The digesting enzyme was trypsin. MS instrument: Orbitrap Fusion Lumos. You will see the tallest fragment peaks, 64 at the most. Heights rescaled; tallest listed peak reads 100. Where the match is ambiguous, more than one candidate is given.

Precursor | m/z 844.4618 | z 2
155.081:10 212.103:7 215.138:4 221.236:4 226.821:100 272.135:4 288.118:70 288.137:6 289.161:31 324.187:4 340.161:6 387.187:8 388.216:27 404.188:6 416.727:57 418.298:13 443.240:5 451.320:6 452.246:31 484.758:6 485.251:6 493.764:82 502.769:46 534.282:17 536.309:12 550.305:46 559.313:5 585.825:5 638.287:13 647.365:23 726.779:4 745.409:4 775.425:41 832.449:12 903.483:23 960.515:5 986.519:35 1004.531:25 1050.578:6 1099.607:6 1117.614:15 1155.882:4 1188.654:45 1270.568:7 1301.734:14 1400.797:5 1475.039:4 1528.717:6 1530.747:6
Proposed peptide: [TMTpro]-NDLQGATLAIVPGD
Reliability: 0.99
Modifications: a TMTpro tag on the N-terminus | Molecular formula: C67[13C]7H123N17[15N]2O25 | Monoisotopic mass: 1686.9113 Da | Mass error: -1.3 ppm | Matched intensity: 36% | Bonds covered: 10 of 13 | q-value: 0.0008
Fragment assignments:
288.118  y3
1188.654  b9
775.425  b4
986.519  b7-H2O
1004.531  b7
903.483  b6
647.365  b3
534.282  b2
1117.614  b8
1301.734  b10
832.449  b5
387.187  y4
1099.607  b8-H2O
1400.797  b11